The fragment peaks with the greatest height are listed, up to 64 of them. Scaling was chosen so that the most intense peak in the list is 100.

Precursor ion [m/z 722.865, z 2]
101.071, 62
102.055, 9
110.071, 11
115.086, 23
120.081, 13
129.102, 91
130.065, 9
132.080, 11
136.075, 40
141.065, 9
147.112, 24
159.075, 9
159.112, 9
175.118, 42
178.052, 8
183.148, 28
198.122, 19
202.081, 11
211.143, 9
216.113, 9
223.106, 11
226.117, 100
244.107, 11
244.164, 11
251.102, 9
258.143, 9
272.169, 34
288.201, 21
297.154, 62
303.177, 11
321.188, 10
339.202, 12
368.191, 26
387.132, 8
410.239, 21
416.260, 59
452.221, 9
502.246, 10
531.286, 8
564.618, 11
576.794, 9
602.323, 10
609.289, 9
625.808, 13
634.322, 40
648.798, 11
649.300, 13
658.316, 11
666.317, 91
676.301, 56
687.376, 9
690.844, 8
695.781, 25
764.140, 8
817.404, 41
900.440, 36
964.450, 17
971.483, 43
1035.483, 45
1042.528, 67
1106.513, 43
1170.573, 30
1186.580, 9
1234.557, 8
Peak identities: none
Candidate peptides: no reliable match

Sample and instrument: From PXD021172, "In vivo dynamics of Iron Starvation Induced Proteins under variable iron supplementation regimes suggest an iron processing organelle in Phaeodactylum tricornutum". The specimen is from Phaeodactylum tricornutum. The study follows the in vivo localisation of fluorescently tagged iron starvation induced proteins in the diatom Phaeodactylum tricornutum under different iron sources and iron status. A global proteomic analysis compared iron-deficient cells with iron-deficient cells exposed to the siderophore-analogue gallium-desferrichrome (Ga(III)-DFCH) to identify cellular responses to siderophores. Sample conditions: material: cells. The proteins were cleaved with trypsin. The instrument in this experiment was Q Exactive Plus.